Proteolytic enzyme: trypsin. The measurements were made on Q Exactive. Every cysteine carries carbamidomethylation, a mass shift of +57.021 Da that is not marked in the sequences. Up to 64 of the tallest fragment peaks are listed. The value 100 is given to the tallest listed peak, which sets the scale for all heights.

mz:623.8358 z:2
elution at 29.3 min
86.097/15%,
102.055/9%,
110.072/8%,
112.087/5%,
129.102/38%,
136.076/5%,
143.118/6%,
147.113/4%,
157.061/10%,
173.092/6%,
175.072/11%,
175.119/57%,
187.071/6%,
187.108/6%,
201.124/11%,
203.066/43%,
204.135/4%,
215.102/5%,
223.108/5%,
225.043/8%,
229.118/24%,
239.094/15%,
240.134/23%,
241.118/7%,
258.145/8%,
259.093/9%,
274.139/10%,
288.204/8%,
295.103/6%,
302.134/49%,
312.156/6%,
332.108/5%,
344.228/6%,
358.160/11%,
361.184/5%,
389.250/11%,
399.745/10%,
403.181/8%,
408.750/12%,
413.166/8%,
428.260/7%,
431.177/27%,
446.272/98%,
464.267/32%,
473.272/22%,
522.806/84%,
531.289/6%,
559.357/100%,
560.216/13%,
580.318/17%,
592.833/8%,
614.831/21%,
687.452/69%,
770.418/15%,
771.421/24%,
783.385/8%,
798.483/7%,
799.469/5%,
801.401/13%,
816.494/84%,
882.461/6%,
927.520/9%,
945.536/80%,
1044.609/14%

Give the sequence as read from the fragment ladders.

The neutral mass calculated from the precursor m/z 623.8358 and charge 2+ is 1245.657 Da.

y ladder as read from the C-terminus, with water plus a proton (19.018) as the base:
y1 175.119: +156.101 = R
y2 288.204: +113.085 = L/I
y3 389.250: +101.046 = T
y4 446.272: +57.022 = G
y5 559.357: +113.085 = L/I
y6 687.452: +128.095 = K
y7 816.494: +129.042 = E
y8 945.536: +129.042 = E
y9 1044.609: +99.073 = V
Last y ion to MH+: 202.06 = a gap, perhaps D + S

b series, N-terminal end first, starting from the mass of a proton (1.007):
b2 203.066: +202.059 = a gap, perhaps A + M, or D + S
b3 302.134: +99.068 = V
b4 431.177: +129.043 = E
b5 560.216: +129.039 = E
b7 801.401: +241.185 = a gap, perhaps K + L/I

Combined: [202.059]VEEKLGTLR. These steps give only the mass of each gap. Read L as L or I.

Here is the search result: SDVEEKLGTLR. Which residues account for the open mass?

202.059: SD, 202.059 by calculation
Whole peptide: calculated 1245.656 Da, measured 1245.657.

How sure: 0.99
Matched peaks: 175.12 (y1) | 288.20 (y2) | 389.25 (y3) | 446.27 (y4) | 559.36 (y5) | 687.45 (y6) | 344.23 (y6^2) | 816.49 (y7) | 408.75 (y7^2) | 945.54 (y8) | 473.27 (y8^2) | 1044.61 (y9) | 522.81 (y9^2) | 580.32 (y10^2) | 203.07 (b2) | 302.13 (b3) | 431.18 (b4) | 560.22 (b5) | 801.40 (b7) | 428.26 (y4-H2O) | 798.48 (y7-H2O) | 799.47 (y7-NH3) | 399.75 (y7-H2O^2) | 927.52 (y8-H2O) | 464.27 (y8-H2O^2) | 413.17 (b4-H2O) | 783.39 (b7-H2O) | 175.07 (a2) | 274.14 (a3) | 403.18 (a4) | 614.83 (parent-H2O^2) | 187.11 (DV-CO internal) | 201.12 (VE-CO internal) | 215.10 (DV internal) | 229.12 (VE internal) | 240.13 (EK-H2O internal) | 258.15 (EK internal) | 259.09 (EE internal) | 358.16 (VEE internal) | 86.10 (imm L/I) | 102.06 (imm E) | 112.09 (imm R-NH3)